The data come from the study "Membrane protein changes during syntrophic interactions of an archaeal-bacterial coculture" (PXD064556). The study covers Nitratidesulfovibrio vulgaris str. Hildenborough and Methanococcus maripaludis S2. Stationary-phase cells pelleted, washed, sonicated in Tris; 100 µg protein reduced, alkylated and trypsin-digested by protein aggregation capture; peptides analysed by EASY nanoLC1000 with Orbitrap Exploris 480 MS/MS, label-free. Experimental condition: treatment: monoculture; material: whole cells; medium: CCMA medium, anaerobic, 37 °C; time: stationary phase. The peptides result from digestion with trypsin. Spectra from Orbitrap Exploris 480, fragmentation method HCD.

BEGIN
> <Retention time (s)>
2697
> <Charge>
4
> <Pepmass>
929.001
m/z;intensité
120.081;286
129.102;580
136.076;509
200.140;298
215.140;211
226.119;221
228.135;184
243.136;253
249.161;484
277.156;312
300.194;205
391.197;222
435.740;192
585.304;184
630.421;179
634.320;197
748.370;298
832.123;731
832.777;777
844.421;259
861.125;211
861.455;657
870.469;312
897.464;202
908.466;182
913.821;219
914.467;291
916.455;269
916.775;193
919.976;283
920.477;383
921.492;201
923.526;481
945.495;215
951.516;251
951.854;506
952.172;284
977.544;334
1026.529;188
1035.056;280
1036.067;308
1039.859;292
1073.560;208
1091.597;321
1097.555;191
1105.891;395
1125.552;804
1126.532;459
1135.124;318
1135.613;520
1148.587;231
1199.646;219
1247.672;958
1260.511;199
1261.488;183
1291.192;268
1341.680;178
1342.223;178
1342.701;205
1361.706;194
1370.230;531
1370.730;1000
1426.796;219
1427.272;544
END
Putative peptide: LYNSGVNILGTSPQSIDLAEDRDQFIHVLEKLK (highly likely)
PTMs: none
Elemental formula: C165H266N44O53
Matched intensity: 49%
Backbone bonds with an ion: 13 of 32
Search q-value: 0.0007
From protein: Carbamoyl phosphate synthase large chain (carB, Q6LYH8)
Position in protein: 662-694
Protein's organism: Methanococcus maripaludis
Precursor neutral mass: 3711.975 Da
Peak assignments:
120.081  Imm-F
129.102  y1-H2O
136.076  Imm-Y
249.161  a2
277.156  b2
391.197  b3
630.421  y5
634.320  b6
748.370  b7
832.123  y21 3+
844.421  b8-NH3
861.125  y22 3+
861.455  b8
913.821  y24 3+
951.516  y25 3+
951.854  y25 3+ isotope
977.544  y16 2+
1026.529  y17-NH3 2+
1035.056  y17 2+
1091.597  y18 2+
1135.124  y19 2+
1247.672  y21 2+
1291.192  y22 2+
1361.706  y24-NH3 2+
1370.230  y24 2+
1370.730  y24 2+ isotope
1426.796  y25 2+